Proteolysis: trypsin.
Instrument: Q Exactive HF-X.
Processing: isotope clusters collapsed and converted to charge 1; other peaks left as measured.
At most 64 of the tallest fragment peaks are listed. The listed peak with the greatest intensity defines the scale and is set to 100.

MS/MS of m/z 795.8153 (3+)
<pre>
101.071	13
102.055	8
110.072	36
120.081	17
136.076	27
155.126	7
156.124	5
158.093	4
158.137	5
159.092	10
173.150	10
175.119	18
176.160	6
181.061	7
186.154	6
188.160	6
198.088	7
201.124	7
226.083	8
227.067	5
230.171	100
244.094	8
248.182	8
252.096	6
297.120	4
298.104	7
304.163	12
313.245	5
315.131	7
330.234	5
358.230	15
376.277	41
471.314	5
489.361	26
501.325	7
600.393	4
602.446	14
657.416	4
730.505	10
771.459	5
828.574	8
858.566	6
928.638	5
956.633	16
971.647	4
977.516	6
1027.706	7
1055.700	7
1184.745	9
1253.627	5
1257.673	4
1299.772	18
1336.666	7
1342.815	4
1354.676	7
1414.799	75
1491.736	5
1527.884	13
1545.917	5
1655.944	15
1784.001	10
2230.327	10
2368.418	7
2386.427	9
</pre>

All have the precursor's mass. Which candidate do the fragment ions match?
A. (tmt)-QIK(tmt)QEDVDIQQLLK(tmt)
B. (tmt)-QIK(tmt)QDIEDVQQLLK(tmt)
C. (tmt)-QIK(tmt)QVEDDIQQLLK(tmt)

Option: C; peptide: (tmt)-QIK(tmt)QVEDDIQQLLK(tmt). Match counts for b and y ions: 15 for A, 13 for B and 17 for C.

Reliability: very high, 99%
Peak assignments: y1 376.277 | y2 489.361 | y3 602.446 | y4 730.505 | y5 858.566 | y6 971.647 | b1 358.230 | b2 471.314 | b3 828.574 | b4 956.633 | b5 1055.700 | b6 1184.745 | b7 1299.772 | b8 1414.799 | b9 1527.884 | b10 1655.944 | b11 1784.001 | a1 330.234 | a4 928.638 | a5 1027.706 | immonium Q 101.071 | immonium E 102.055 | whole tag 230.171